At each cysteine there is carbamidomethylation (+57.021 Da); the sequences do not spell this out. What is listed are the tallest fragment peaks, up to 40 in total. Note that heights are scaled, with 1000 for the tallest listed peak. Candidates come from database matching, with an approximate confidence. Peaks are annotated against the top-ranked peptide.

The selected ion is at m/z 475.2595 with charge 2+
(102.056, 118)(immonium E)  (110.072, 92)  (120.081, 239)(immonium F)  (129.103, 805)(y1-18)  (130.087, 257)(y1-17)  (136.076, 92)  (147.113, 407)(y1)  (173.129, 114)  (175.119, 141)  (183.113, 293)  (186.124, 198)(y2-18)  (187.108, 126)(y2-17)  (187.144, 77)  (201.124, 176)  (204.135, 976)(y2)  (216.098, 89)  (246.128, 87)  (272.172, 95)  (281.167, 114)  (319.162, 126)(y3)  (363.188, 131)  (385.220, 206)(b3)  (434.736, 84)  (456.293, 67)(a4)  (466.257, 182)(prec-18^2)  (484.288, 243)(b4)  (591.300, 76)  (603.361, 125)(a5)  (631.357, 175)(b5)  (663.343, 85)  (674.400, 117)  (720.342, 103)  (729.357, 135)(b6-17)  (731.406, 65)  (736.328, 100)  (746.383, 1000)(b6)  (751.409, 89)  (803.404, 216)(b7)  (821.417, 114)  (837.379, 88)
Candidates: {"RVEVFDGK": "confident, 99%"}
Mods: none; Chemical formula: C42H68N12O13; Monoisotopic mass: 948.5029 Da; Intensity explained: 70%; Bond coverage: 5 of 7; Precursor neutral mass: 948.504 Da; Order not fixed by the main ion series: R1-E3

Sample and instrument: Material from Actinia fragacea was analysed. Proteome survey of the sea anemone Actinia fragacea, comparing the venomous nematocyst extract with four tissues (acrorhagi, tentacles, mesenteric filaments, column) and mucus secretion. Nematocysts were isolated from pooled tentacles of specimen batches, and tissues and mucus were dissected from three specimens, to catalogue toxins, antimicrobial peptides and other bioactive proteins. The sample: extract: SDT buffer protein extract, trypsin digest. The proteins had been digested by trypsin. Acquisition: HCD on Q Exactive HF.